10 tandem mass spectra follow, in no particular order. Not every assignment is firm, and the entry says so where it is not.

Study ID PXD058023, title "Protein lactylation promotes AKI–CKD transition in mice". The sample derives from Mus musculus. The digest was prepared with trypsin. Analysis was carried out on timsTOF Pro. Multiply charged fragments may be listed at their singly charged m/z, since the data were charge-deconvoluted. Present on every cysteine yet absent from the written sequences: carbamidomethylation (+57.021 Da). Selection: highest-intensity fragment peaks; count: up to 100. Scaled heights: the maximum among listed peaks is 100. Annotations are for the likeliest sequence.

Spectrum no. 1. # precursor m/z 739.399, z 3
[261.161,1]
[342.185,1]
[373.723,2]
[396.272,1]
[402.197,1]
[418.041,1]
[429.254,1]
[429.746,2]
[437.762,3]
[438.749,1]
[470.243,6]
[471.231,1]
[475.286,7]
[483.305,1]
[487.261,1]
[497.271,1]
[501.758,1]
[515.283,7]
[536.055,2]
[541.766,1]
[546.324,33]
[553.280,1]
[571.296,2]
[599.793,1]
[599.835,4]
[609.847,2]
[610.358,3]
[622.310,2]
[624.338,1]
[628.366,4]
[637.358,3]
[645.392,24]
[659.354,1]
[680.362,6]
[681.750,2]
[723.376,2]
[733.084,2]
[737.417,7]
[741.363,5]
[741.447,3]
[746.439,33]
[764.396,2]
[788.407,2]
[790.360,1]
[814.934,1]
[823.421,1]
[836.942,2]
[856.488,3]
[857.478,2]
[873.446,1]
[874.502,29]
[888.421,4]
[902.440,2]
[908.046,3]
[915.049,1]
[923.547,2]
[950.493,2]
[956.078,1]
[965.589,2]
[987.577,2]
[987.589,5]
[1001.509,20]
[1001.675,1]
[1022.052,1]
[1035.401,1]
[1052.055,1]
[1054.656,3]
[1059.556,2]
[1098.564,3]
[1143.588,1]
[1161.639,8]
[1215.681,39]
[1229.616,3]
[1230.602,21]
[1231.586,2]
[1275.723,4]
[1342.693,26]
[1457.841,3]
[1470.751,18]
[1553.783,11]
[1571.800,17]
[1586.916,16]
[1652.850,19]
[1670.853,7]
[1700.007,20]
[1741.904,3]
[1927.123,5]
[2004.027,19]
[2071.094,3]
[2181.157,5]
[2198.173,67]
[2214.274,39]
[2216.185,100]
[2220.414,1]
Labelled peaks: 475.286 y3 | 546.324 y4 | 645.392 y5 | 746.439 y6 | 373.723 y6^2 | 874.502 y7 | 437.762 y7^2 | 987.589 y8 | 1215.681 y10 | 2004.027 y16 | 741.363 b6 | 888.421 b7 | 1001.509 b8 | 1098.564 b9 | 1229.616 b10 | 1342.693 b11 | 1470.751 b12 | 1571.800 b13 | 1670.853 b14 | 1741.904 b15 | 628.366 y5-NH3 | 856.488 y7-H2O | 857.478 y7-NH3 | 599.835 y10-NH3^2 | 1457.841 y12-H2O | 1553.783 b13-H2O | 1652.850 b14-H2O | 2216.185 prec | 261.161 int(FL) | 342.185 int(LPM) | 470.243 int(PMLQ) | 571.296 int(PMLQT)
Top candidate: VLDFEHFLPMLQTVAK[+86.0368]NK (90%)

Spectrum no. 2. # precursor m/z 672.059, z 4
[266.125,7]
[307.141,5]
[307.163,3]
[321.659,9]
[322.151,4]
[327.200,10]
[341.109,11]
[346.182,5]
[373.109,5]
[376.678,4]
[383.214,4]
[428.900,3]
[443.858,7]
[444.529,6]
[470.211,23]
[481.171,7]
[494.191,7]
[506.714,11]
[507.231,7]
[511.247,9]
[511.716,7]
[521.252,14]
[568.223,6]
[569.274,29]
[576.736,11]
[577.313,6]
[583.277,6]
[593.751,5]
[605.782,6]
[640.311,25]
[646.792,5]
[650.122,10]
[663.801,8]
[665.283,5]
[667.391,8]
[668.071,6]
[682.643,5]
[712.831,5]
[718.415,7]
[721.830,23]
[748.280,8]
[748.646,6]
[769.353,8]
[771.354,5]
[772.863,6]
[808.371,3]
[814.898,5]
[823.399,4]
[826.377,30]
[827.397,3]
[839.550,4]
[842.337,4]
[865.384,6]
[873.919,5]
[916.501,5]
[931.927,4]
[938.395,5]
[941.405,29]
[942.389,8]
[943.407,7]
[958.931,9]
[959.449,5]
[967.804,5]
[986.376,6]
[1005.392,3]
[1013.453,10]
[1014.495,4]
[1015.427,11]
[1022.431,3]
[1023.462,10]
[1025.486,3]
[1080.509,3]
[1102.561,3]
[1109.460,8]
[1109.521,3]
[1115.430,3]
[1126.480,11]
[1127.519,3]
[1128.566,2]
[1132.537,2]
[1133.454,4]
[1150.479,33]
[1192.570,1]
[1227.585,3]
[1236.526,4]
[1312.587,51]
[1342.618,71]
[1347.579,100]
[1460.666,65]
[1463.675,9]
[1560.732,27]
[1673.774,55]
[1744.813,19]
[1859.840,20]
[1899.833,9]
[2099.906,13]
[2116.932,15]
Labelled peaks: none
Top candidate: unassigned

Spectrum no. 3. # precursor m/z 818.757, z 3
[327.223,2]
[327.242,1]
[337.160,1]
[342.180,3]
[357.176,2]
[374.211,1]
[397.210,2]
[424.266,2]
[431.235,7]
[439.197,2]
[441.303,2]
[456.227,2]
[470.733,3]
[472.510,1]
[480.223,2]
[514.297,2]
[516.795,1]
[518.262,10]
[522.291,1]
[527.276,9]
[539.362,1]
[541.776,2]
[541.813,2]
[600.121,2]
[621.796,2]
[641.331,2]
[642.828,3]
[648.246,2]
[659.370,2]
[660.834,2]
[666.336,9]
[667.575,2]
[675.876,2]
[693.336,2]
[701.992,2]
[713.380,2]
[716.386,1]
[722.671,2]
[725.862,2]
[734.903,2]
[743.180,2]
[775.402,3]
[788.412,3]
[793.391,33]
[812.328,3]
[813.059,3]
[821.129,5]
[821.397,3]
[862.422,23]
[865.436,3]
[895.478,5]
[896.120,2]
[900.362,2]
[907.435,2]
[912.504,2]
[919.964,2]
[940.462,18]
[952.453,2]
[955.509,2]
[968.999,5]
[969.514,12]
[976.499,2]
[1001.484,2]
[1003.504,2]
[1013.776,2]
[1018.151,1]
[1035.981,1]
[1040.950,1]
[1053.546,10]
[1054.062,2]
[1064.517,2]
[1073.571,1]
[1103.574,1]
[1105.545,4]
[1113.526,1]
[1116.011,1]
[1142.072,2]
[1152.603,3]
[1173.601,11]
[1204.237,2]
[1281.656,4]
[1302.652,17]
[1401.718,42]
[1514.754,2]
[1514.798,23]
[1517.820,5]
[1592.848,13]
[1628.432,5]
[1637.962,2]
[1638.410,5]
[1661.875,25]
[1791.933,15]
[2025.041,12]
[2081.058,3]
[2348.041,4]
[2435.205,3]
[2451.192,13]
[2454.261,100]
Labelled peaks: 374.211 y3 | 431.235 y4 | 518.262 y5 | 793.391 y7 | 940.462 y8 | 470.733 y8^2 | 1053.546 y9 | 527.276 y9^2 | 1152.603 y10 | 1281.656 y11 | 641.331 y11^2 | 1592.848 y13 | 1064.517 y18^2 | 424.266 b4 | 862.422 b8 | 1173.601 b10 | 1302.652 b11 | 1401.718 b12 | 1514.798 b13 | 1661.875 b14 | 895.478 b15^2 | 968.999 b16^2 | 2081.058 b18 | 788.412 y13-NH3^2 | 642.828 b11-H2O^2 | 1003.504 b17-H2O^2 | 2454.261 prec
Top candidate: AVRPYAGM[+15.9949]PK[+86.0368]EVLFQFSGQAR (90%)

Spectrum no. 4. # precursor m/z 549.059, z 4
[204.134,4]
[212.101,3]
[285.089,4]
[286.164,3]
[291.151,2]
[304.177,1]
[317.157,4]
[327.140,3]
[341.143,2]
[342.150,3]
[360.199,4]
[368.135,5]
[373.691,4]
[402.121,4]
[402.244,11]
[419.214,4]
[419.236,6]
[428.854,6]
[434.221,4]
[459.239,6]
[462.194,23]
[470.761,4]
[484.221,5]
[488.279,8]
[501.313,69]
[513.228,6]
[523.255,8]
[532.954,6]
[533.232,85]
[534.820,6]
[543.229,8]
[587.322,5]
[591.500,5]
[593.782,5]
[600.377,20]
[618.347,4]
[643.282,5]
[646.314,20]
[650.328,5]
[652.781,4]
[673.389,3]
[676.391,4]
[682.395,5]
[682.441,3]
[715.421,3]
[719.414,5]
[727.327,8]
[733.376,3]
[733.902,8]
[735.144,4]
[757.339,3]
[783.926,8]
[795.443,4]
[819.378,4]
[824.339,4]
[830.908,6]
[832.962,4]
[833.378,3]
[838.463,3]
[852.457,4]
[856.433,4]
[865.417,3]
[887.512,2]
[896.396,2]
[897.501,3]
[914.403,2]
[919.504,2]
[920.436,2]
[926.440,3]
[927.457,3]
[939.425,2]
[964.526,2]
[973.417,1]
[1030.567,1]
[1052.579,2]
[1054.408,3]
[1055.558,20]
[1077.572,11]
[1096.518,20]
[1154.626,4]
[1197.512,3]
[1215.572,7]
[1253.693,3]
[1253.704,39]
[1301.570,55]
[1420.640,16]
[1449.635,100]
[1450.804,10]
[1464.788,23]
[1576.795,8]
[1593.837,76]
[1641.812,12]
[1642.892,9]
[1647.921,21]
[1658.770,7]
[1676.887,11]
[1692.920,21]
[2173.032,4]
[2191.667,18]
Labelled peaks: 402.244 y3 | 501.313 y4 | 600.377 y5 | 470.761 y8^2 | 1055.558 b10 | 1154.626 b11 | 1253.704 b12 | 1464.788 b14 | 1593.837 b15 | 1692.920 b16 | 795.443 y14-H2O^2 | 618.347 b12-H2O^2 | 1576.795 b15-NH3 | 341.143 int(PNE)
Top candidate: K[+86.0368]GGVASGFKHVVPNEVVVQR (35%)

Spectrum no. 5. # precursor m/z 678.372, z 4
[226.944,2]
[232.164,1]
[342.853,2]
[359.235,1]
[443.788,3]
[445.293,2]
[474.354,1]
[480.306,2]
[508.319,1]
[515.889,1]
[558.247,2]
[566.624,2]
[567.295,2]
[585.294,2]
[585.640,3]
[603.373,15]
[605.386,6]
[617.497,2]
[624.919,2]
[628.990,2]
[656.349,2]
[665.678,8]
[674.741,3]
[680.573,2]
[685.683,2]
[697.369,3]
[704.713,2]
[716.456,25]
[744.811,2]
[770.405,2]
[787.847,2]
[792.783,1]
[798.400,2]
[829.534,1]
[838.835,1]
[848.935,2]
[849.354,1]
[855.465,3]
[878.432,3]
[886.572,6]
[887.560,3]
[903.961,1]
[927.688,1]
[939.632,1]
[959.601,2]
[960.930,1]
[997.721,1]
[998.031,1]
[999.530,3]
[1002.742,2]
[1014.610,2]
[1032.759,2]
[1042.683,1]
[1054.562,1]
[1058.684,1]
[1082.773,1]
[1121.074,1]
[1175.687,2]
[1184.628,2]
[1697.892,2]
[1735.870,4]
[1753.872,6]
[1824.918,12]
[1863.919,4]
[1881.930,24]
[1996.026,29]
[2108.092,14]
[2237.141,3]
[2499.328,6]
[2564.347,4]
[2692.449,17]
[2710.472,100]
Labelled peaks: 603.373 y4 | 716.456 y5 | 829.534 y6 | 886.572 y7 | 443.788 y7^2 | 1014.610 y9 | 798.400 b14^2 | 848.935 b15^2 | 1753.872 b16 | 585.294 b16^3 | 1824.918 b17 | 1881.930 b18 | 665.678 b19^3 | 2108.092 b20 | 1054.562 b20^2 | 2237.141 b21 | 2564.347 b23 | 855.465 b23^3 | 1735.870 b16-H2O | 903.961 b17-H2O^2 | 1863.919 b18-H2O | 2710.472 prec
Top candidate: IVSRPEELREDDVGTGAGLLEIK[+86.0368]K (35%)

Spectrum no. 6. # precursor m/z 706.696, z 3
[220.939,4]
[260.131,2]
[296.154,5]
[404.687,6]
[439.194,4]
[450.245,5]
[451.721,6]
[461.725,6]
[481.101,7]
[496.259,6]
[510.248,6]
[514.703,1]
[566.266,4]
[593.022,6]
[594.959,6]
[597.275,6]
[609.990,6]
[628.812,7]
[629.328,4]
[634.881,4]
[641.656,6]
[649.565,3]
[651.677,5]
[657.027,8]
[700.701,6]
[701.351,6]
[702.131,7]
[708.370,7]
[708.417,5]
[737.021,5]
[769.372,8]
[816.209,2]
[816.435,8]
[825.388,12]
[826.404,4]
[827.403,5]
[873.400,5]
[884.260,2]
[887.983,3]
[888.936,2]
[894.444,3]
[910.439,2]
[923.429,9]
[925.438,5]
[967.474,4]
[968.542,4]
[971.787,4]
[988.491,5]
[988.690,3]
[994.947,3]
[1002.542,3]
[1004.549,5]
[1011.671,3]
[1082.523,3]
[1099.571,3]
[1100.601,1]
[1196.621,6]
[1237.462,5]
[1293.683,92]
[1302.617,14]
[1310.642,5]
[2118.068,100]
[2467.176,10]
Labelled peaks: 816.435 y7 | 1002.542 y8 | 1099.571 y9 | 1196.621 y10 | 1293.683 y11 | 439.194 b4 | 825.388 b6 | 461.725 b7^2 | 510.248 b8^2 | 1302.617 b10 | 873.400 b14^2 | 404.687 b6-NH3^2 | 700.701 prec-H2O^3 | 2118.068 prec
Top candidate: ETAHWK[+72.0211]PPPWNDVDILK (35%)

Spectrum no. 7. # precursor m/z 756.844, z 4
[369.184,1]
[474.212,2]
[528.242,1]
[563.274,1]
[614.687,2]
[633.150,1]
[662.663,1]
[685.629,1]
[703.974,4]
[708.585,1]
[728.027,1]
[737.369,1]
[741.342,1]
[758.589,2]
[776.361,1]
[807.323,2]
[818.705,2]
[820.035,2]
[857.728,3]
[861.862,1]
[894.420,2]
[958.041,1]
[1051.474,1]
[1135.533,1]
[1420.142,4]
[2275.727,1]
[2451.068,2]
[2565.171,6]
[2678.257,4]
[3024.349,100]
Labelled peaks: 474.212 y7^2 | 2565.171 y20 | 2678.257 y21 | 861.862 b14^2 | 3024.349 prec
Top candidate: DACIIEK[+86.0368]GEEHCGHLIEAHKECM[+15.9949]R (30%)

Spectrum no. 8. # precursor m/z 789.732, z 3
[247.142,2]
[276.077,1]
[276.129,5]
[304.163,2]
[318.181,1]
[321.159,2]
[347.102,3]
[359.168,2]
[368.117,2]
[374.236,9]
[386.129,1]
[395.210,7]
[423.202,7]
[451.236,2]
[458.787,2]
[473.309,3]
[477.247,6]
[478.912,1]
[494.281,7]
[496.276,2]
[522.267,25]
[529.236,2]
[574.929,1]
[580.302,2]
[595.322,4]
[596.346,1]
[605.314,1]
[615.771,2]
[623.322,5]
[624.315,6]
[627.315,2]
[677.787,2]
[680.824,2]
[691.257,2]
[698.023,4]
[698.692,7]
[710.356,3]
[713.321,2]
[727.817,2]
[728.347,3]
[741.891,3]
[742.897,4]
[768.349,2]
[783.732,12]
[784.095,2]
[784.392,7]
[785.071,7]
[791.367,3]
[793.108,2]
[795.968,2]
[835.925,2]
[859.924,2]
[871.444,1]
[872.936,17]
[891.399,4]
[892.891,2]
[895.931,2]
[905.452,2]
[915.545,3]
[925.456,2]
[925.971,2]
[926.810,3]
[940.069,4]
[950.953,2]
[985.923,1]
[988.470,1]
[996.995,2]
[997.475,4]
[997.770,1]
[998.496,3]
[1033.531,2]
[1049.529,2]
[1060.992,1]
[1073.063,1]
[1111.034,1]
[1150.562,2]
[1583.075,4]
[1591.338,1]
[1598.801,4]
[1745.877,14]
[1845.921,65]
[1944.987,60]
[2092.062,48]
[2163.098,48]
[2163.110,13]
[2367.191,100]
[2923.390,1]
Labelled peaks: 374.236 y3 | 473.309 y4 | 915.545 y7 | 741.891 y12^2 | 872.936 y14^2 | 1845.921 y15 | 1944.987 y16 | 2092.062 y17 | 698.023 y17^3 | 2163.098 y18 | 423.202 b4 | 522.267 b5 | 623.322 b6 | 891.399 b15^2 | 997.475 b17^2 | 1111.034 b19^2 | 1073.063 y18-H2O^2 | 605.314 b6-H2O | 988.470 b17-H2O^2 | 595.322 a6 | 783.732 prec-H2O^3 | 2367.191 prec | 247.142 int(FV) | 318.181 int(AFV) | 368.117 int(DDH)
Top candidate: GFAFVTFDDHDTVDK[+86.0368]IVVQK (75%)

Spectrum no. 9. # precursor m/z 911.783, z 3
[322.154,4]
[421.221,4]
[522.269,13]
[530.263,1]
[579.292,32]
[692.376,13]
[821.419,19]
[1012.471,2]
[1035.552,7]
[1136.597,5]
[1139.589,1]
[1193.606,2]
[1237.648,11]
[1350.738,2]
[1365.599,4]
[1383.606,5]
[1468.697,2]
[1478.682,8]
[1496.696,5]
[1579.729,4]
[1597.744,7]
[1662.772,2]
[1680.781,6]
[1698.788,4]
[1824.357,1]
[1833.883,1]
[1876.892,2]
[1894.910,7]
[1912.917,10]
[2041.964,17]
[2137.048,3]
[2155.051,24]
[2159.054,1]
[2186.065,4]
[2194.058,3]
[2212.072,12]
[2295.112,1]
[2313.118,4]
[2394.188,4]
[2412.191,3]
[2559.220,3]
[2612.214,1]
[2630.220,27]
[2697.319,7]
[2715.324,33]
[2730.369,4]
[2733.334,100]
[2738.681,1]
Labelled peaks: 322.154 y2 | 421.221 y3 | 522.269 y4 | 579.292 y5 | 692.376 y6 | 821.419 y7 | 1035.552 y8 | 1136.597 y9 | 1237.648 y10 | 1350.738 y11 | 2186.065 y19 | 1193.606 y21^2 | 1383.606 b13 | 1496.696 b14 | 1597.744 b15 | 1698.788 b16 | 1912.917 b17 | 2041.964 b18 | 2155.051 b19 | 2212.072 b20 | 2313.118 b21 | 2412.191 b22 | 2559.220 b23 | 530.263 b5-H2O | 1365.599 b13-H2O | 1478.682 b14-H2O | 1579.729 b15-H2O | 1680.781 b16-H2O | 1894.910 b17-H2O | 1012.471 b18-H2O^2 | 2137.048 b19-H2O | 2194.058 b20-H2O | 2295.112 b21-H2O | 2394.188 b22-H2O | 1468.697 a14 | 2733.334 prec
Top candidate: EAFSLFDKDGDGTITTK[+86.0368]ELGTVM[+15.9949]R (90%)

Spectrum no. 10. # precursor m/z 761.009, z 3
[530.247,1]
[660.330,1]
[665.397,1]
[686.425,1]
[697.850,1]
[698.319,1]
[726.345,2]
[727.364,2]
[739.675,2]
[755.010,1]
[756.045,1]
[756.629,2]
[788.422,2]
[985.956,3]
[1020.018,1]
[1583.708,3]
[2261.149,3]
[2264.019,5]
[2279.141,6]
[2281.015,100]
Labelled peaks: 698.319 y6 | 985.956 y17^2 | 1583.708 b13 | 739.675 prec-CH4SO^3 | 755.010 prec-H2O^3 | 2281.015 prec
Top candidate: M[+15.9949]YGK[+86.0368]SLYHDITGDTSGDYR (30%)